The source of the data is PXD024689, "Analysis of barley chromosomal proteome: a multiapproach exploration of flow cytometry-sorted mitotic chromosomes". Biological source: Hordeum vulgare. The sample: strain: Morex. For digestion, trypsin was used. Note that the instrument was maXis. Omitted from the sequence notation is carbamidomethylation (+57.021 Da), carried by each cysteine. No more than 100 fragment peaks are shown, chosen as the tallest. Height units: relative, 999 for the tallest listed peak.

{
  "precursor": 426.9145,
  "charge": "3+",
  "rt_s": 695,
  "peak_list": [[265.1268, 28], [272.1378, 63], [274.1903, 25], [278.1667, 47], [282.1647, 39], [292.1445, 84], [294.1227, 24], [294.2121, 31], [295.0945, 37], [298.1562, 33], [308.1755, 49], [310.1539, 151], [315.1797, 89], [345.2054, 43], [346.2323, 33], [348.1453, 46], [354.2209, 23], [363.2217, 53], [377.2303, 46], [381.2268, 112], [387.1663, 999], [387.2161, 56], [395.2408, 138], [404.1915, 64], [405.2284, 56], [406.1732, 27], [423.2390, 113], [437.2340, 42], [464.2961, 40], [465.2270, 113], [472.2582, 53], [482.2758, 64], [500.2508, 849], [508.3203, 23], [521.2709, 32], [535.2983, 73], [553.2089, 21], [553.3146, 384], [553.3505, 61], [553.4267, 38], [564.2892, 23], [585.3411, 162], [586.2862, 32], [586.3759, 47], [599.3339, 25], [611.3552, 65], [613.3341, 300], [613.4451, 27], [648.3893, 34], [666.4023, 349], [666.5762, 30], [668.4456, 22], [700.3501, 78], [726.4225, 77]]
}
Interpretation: RDDIILATHPK, almost certain
Modifications: none
Chemical formula: C56H95N17O17
Theoretical neutral mass: 1277.7092 Da
Precursor mass error: +9.7 ppm
Intensity explained: 69%
Backbone bonds with an ion: 7 of 10
Residues the ladder does not order: R1-D2, H9-K11
Ions assigned: 272.1378 -> b2; 292.1445 -> internal ATH-H2O; 310.1539 -> internal ATH; 381.2268 -> y3; 387.1663 -> b3; 423.2390 -> internal LATH; 472.2582 -> a4; 482.2758 -> y4; 500.2508 -> b4; 535.2983 -> y5-H2O; 553.3146 -> y5; 585.3411 -> a5; 613.3341 -> b5; 648.3893 -> y6-H2O; 666.4023 -> y6; 726.4225 -> b6